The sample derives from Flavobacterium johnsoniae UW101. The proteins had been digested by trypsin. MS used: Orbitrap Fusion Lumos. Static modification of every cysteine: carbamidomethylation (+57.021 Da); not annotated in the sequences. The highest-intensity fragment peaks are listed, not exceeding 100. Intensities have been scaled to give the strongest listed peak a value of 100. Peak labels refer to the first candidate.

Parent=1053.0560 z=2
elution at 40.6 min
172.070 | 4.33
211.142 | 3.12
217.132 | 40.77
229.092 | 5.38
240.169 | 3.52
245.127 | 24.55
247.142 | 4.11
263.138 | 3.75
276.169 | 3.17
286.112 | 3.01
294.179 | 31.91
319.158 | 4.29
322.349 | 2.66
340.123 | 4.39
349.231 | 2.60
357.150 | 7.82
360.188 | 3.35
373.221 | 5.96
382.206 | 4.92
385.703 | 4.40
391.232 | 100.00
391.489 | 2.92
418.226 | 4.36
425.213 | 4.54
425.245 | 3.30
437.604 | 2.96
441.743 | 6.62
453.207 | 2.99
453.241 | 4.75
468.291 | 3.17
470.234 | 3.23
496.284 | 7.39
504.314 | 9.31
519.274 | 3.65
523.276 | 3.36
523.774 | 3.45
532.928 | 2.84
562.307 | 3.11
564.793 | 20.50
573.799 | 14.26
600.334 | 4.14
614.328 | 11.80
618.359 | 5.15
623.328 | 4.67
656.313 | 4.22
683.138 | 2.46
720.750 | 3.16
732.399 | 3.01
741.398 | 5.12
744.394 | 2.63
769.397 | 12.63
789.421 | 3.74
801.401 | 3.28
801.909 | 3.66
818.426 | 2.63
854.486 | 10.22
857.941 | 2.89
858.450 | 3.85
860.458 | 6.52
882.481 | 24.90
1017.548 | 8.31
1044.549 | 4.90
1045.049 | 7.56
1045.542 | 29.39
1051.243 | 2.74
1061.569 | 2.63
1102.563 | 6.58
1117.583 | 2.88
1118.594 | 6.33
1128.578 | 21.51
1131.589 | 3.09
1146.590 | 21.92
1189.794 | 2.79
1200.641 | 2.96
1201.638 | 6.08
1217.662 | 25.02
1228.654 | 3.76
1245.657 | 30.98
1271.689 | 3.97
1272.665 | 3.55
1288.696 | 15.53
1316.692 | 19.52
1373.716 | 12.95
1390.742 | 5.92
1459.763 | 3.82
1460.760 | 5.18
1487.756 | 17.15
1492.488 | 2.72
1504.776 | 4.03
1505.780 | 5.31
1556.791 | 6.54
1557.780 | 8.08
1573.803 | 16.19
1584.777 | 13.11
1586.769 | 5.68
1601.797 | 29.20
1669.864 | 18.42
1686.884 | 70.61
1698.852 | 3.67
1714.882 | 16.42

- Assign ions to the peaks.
  294.179 = y2, 391.232 = y3, 504.314 = y4, 618.359 = y5, 732.399 = y6, 789.421 = y7, 860.458 = y8, 496.284 = b4, 656.313 = b5, 769.397 = b6, 882.481 = b7, 1045.542 = b8, 1146.590 = b9, 573.799 = b9^2, 1245.657 = b10, 623.328 = b10^2, 1316.692 = b11, 1373.716 = b12, 1487.756 = b13, 1601.797 = b14, 801.401 = b14^2, 1714.882 = b15, 857.941 = b15^2, 276.169 = y2-H2O, 373.221 = y3-H2O, 349.231 = b3-H2O, 1128.578 = b9-H2O, 564.793 = b9-H2O^2, 614.328 = b10-H2O^2, 1584.777 = b14-NH3, 468.291 = a4, 741.398 = a6, 854.486 = a7, 1017.548 = a8, 1118.594 = a9, 1217.662 = a10, 1288.696 = a11, 1459.763 = a13, 1573.803 = a14, 1686.884 = a15, 1044.549 = prec-NH3^2, 172.070 = internal GN, 211.142 = internal PL, 217.132 = internal PF-CO, 229.092 = internal NN, 245.127 = internal PF, 286.112 = internal GNN, 357.150 = internal AGNN, 801.909 = b14^2+i, 858.450 = b15^2+i, 1045.049 = prec-NH3^2+i, 1460.760 = a13+i

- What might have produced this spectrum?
  RPLECLLYTVAGNNLPFK
Estimated probability: 0.99